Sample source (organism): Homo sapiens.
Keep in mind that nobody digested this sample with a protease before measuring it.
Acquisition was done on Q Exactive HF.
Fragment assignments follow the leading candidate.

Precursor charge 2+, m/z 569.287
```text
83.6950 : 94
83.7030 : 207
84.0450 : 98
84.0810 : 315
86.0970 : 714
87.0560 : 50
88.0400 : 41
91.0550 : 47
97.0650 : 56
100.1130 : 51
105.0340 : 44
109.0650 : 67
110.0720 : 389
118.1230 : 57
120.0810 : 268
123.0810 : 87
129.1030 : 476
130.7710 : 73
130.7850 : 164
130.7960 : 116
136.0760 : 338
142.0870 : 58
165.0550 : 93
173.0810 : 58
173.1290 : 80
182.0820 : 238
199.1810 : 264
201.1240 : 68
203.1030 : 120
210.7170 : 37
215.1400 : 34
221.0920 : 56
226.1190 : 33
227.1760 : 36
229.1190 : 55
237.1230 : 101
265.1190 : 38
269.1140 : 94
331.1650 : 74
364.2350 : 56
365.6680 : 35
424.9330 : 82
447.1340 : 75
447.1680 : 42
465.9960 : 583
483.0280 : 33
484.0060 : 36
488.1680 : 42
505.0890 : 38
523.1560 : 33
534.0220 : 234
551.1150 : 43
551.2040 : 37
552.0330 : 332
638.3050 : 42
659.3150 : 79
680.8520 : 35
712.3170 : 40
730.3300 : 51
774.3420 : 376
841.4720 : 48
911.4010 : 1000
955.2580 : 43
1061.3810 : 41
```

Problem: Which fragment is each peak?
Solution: 182.08 [y1]; 269.11 [y2]; 659.32 [y5]; 774.34 [y6]; 911.40 [y7]; 227.18 [b2]; 364.24 [b3]; 199.18 [a2]; 86.10 [Imm-L/I]; 88.04 [Imm-D]; 110.07 [Imm-H]; 120.08 [Imm-F]; 136.08 [Imm-Y]

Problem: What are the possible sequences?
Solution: LLHDRSFSY (very strong, 99%)

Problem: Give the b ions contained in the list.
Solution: b2 and b3.

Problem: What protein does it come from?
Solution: Gamma-tubulin complex component 2 (TUBGCP2, Q9BSJ2), residues 358 to 366.

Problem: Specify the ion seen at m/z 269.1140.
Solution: The m/z 269.1140 peak is y2, meaning the last 2 residues (SY), charge 1+.